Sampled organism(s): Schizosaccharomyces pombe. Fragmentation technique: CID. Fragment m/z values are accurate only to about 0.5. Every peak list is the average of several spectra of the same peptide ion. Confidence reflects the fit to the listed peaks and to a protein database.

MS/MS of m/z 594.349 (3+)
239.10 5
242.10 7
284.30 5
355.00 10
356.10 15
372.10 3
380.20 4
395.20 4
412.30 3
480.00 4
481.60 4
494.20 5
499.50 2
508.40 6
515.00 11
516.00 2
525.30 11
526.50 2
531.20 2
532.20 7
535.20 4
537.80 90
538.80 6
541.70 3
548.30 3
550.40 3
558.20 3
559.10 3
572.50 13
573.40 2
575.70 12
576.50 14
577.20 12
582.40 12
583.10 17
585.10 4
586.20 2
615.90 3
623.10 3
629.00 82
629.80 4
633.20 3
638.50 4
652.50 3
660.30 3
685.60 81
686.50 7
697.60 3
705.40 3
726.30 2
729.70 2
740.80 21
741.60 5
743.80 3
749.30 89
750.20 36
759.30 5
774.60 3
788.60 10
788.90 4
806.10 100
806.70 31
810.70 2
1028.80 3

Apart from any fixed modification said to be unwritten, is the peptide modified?
No modification to report.

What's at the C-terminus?
K (lysine).

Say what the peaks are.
[(759.30, "y7"), (515.00, "y10^2"), (572.50, "y11^2"), (629.00, "y12^2"), (685.60, "y13^2"), (749.30, "y14^2"), (806.10, "y15^2"), (537.80, "y15^3"), (575.70, "y16^3"), (284.30, "b3"), (412.30, "b4"), (525.30, "b5"), (638.50, "b6"), (395.20, "b4-NH3"), (576.50, "b11-H2O^2"), (740.80, "y14-H2O^2 or y14-NH3^2")]

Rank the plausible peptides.
GLLQIIDGLVFLHGSAK
Assignment confidence: very high, 99%

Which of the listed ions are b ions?
b3, b4, b5 and b6.